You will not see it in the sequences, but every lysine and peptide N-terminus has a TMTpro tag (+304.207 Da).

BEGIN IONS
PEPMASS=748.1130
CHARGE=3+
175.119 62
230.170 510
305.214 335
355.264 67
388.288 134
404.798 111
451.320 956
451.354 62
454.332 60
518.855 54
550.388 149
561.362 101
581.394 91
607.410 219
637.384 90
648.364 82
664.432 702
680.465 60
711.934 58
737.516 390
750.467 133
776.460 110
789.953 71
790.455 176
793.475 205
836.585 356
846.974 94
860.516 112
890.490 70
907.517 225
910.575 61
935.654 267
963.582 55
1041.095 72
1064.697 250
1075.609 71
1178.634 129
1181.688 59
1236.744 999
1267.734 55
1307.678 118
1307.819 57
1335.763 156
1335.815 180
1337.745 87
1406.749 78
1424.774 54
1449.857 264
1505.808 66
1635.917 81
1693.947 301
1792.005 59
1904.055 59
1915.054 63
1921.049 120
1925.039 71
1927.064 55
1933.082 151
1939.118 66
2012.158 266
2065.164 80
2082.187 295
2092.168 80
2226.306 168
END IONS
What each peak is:
| m/z | ion |
|---|---|
| 305.21 | tag ion |
| 451.32 | y1 |
| 550.39 | y2 |
| 561.36 | b5^2 |
| 607.41 | y3 |
| 664.43 | y4 |
| 737.52 | b1 |
| 789.95 | b9^2 |
| 793.48 | y5 |
| 836.59 | b2 |
| 846.97 | b11^2 |
| 890.49 | y6-NH3 |
| 907.52 | y6 |
| 935.65 | b3 |
| 1064.70 | b4 |
| 1178.63 | y9 |
| 1236.74 | b6 |
| 1307.68 | y10 |
| 1307.82 | a7 |
| 1335.82 | b7 |
| 1406.75 | y11 |
| 1449.86 | b8 |
| 1505.81 | y12 |
| 1635.92 | b10 |
| 1792.01 | b12 |
Leading candidate: KVVEGDVNEGGVK
Estimated probability: 0.99
Could also be: nothing close
Chemical formula: C80[13C]21H171N19[15N]6O30
Calculated mass: 2241.3150 Da
Precursor error: +1.0 ppm
Explained intensity: 59%

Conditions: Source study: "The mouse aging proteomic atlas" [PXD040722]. Source species: Mus musculus. Proteomic atlas of aging across eight mouse tissues (aorta, brain, heart, kidney, liver, lung, gastrocnemius muscle, abdominal skin) from male mice aged 6, 15, 24 and 30 months, with 4 biological replicates per age. Whole-tissue lysates and, for five tissues, a low-soluble protein-enriched fraction were analysed with TMT16plex labelling, so each multiplexed run combines all ages. Experimental condition: strain: C57BL/6J; genotype: wild type; mixed in run: ages 6, 15, 24 and 30 months. Enzyme used for proteolysis: trypsin. These spectra were measured on Orbitrap Fusion Lumos.